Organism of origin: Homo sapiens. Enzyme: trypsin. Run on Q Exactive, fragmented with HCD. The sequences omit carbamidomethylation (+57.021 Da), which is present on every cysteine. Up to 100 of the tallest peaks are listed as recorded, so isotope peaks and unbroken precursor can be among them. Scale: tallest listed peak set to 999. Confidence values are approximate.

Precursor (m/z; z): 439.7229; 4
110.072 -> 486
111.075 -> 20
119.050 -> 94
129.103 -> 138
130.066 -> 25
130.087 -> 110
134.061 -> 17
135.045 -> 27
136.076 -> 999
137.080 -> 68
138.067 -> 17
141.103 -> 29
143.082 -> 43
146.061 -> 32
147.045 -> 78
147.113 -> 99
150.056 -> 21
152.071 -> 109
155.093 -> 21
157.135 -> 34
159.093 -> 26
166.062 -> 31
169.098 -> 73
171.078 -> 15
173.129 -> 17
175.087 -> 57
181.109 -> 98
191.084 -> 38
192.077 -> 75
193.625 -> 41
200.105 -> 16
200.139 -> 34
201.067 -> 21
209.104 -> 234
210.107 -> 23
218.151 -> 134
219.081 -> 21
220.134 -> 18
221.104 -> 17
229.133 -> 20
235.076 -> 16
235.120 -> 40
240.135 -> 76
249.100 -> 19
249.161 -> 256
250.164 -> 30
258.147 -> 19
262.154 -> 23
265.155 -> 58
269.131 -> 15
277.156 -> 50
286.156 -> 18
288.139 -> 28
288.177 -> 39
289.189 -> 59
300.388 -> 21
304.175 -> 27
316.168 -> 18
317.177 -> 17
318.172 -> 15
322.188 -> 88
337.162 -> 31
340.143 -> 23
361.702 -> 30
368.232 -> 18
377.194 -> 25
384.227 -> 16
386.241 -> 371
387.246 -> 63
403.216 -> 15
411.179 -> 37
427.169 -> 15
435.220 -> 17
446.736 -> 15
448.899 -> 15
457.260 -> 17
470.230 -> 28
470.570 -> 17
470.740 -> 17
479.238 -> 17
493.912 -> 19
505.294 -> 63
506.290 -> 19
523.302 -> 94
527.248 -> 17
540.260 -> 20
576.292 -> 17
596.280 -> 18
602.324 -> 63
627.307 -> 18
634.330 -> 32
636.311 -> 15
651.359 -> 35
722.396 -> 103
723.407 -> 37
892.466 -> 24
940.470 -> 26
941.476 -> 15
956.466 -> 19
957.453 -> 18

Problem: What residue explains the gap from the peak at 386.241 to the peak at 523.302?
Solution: Observed 137.061, residue mass 137.059, matched to histidine (H).

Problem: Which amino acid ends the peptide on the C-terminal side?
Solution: Lysine (K)

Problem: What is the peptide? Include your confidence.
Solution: YLAHW[Oxidation]LSM[Oxidation]AQHPAAK 0.85

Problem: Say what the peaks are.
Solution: 110.072 immonium H; 111.075 immonium H iso1; 129.103 y1-H2O; 130.087 y1-NH3; 136.076 immonium Y; 137.080 immonium Y iso1; 141.103 int(PA-CO); 143.082 int(AA); 147.113 y1; 159.093 immonium W; 169.098 int(PA); 181.109 int(AH-CO); 191.084 int(M[Oxidation]A-CO); 193.625 y4++; 200.105 int(AQ); 200.139 y2-H2O; 209.104 int(AH); 210.107 int(AH) iso1; 218.151 y2; 219.081 int(M[Oxidation]A); 235.076 int(SM[Oxidation]); 235.120 int(HP); 240.135 int(PAA); 249.161 a2; 250.164 a2 iso1; 262.154 y5++; 277.156 b2; 289.189 y3; 316.168 int(W[Oxidation]L); 322.188 int(LAH); 337.162 int(AQH); 340.143 int(HW[Oxidation]); 361.702 y7++; 368.232 y4-H2O; 377.194 int(HPAA); 386.241 y4; 387.246 y4 iso1; 411.179 int(AHW[Oxidation]); 435.220 y8++; 470.230 y12+++; 470.570 y12+++ iso1; 493.912 y13+++; 523.302 y5; 540.260 int(HW[Oxidation]LS); 627.307 y11-H2O++; 634.330 y6-NH3; 636.311 y11++; 651.359 y6; 722.396 y7; 892.466 y9-CH4SO; 956.466 y9

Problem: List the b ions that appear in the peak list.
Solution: b2.